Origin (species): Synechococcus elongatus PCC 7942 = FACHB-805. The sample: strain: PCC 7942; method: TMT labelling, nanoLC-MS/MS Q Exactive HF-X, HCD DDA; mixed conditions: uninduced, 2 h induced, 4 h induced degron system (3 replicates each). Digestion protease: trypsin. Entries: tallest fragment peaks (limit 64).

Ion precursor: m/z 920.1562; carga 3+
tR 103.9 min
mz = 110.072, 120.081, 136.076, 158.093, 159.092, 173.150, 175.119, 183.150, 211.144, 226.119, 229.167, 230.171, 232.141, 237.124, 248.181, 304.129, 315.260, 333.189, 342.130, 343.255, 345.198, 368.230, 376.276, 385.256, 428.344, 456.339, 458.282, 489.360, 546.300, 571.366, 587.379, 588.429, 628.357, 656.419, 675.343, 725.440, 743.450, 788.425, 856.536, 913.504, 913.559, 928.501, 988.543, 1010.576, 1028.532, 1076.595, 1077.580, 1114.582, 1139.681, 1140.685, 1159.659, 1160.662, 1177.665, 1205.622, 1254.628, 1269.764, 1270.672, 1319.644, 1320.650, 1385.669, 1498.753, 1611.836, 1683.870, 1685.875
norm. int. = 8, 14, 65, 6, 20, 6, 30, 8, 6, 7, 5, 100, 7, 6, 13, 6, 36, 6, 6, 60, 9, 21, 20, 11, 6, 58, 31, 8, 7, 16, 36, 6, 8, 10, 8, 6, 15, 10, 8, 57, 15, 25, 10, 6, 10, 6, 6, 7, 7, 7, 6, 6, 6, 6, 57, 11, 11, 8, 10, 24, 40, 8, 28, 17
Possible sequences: {"(tmt)-LLAESLGYTYVDTDSLIENVTGR": 0.99}
Elemental formula: C119[13C]4H197N28[15N]O42
Monoisotopic mass: 2757.4275 Da
Error: +7.0 ppm
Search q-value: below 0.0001
Taxon: Synechococcus elongatus
Neutral mass: 2757.447 Da
Fragment matches:
| m/z | ion |
|---|---|
| 136.076 | imm. Y |
| 158.093 | y(1)-NH3+ |
| 175.119 | y(1)+ |
| 230.171 | tag ion |
| 232.141 | y(2)+ |
| 315.260 | a(1)+ |
| 333.189 | y(3)+ |
| 343.255 | b(1)+ |
| 428.344 | a(2)+ |
| 456.339 | b(2)+ |
| 546.300 | y(5)+ |
| 656.419 | b(4)+ |
| 675.343 | y(6)+ |
| 725.440 | b(5)-H2O+ |
| 743.450 | b(5)+ |
| 788.425 | y(7)+ |
| 856.536 | b(6)+ |
| 913.559 | b(7)+ |
| 988.543 | y(9)+ |
| 1159.659 | b(9)-H2O+ |
| 1160.662 | b(9)-H2O+ iso1 |
| 1177.665 | b(9)+ |
| 1319.644 | y(12)+ |
| 1320.650 | y(12)+ iso1 |
Probable co-eluting peptide: (tmt)-ILMPEDWVGWPLR (2+, m/z 921.01): y(3)+ 385.256, b(3)+ 587.379, y(5)+ 628.357, y(7)+ 913.504, b(6)+ 928.501, y(8)+ 1028.532, b(7)+ 1114.582, y(10)+ 1254.628, b(9)+ 1270.672, y(11)+ 1385.669, y(12)+ 1498.753